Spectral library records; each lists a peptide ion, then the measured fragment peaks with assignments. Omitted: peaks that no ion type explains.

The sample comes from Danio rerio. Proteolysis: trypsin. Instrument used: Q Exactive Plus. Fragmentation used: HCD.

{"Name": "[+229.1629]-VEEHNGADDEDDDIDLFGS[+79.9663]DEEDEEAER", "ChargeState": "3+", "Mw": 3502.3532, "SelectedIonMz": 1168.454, "productMz": [175.118,230.168,304.159,375.195,458.277,504.237,541.252,587.317,633.278,724.377,748.300,826.815,827.311,835.824,883.852,941.367,949.880,1006.390,1007.400,1190.426,1247.456,1394.525,1492.484,1507.596,1622.624], "RelativeIntensity": [338,366,117,214,207,173,168,213,343,507,227,121,267,383,208,500,301,221,256,137,999,402,164,161,154], "label": ["y1","cleaved tag","y2","y3","b2","y4","b8++","b3","y5","b4","y6","b13-H2O++","b13-NH3++","b13++","b14-NH3++","b15-NH3++","b15++","y8","y8 isotope","y10-H3PO4","y11-H3PO4","y12-H3PO4","y12","y13-H3PO4","y14-H3PO4"]}
Conf.: very high, 99%

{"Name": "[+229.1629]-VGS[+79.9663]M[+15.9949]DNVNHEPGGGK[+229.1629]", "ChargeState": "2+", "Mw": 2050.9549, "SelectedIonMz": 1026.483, "productMz": [230.170,301.243,329.238,376.276,386.259,433.296,455.280,490.316,547.339,644.391,717.343,751.321,755.423,773.433,813.375,815.317,910.492,977.493,994.483,1017.480,1024.538,1044.494,1123.597,1181.549,1237.647,1310.594,1344.568,1408.570,1435.705,1499.708], "RelativeIntensity": [183,79,73,34,45,45,89,43,25,668,37,22,52,78,16,23,70,999,146,20,47,18,20,26,89,76,24,20,20,18], "label": ["cleaved tag","a1","b1","y1","b2","y2","b3-H3PO4","y3","y4","y5","b5-H3PO4","b5-CH4SO","y6-H2O","y6","y14-H3PO4++","b5","y7","precursor-H3PO4++","precursor-CH4SO++","precursor-H2O++","y8","b8-H3PO4","y9","b9-H3PO4","y10","b10-H3PO4","b10-CH4SO","b10","y12-CH4SO","y12"]}
Conf.: very high, 99%

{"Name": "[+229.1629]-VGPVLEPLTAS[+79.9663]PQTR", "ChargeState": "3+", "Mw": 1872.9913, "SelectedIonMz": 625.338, "productMz": [102.055,175.118,183.148,211.143,215.138,230.169,243.133,294.180,301.242,312.190,329.237,386.258,476.762,501.276,516.745,525.749,554.384,570.298,582.379,641.333,667.466,668.272,695.462,739.308,742.380,796.510,824.503,840.356,855.465,952.516,953.435,1050.496], "RelativeIntensity": [272,87,398,187,69,209,106,79,46,93,164,244,52,471,78,75,248,116,999,333,128,54,614,42,535,136,789,174,155,497,40,105], "label": ["Imm-E","y1","int(PL-CO)","int(PL)","int(LT)","cleaved tag","int(LE)","int(PLT-H2O)","a1","int(PLT)","b1","b2","y9-H3PO4++","y4","y9-H2O++","y9++","a4","y5-H3PO4","b4","y6-H3PO4","a5","y5","b5","y6","y7-H3PO4","a6","b6","y7","y8-H3PO4","y9-H3PO4","y8","y9"]}
Conf.: very high, 99%

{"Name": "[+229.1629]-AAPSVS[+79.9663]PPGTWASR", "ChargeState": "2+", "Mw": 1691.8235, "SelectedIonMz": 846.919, "productMz": [112.087,175.118,185.092,230.170,262.150,273.212,301.206,344.249,372.243,519.266,556.328,627.401,655.396,724.416,797.924,822.393,853.429,854.419,871.439,1039.530,1223.613,1294.648], "RelativeIntensity": [20,108,24,213,20,58,186,73,329,18,36,27,30,380,999,116,35,27,444,17,120,45], "label": ["Imm-R-NH3","y1","int(PS)","cleaved tag","y2","a1","b1","a2","b2","y4","b4","a5","b5","b6-H3PO4","precursor-H3PO4++","b6","y8-H2O","y8-NH3","y8","y10-H3PO4","y12-H3PO4","y13-H3PO4"]}
Conf.: very high, 99%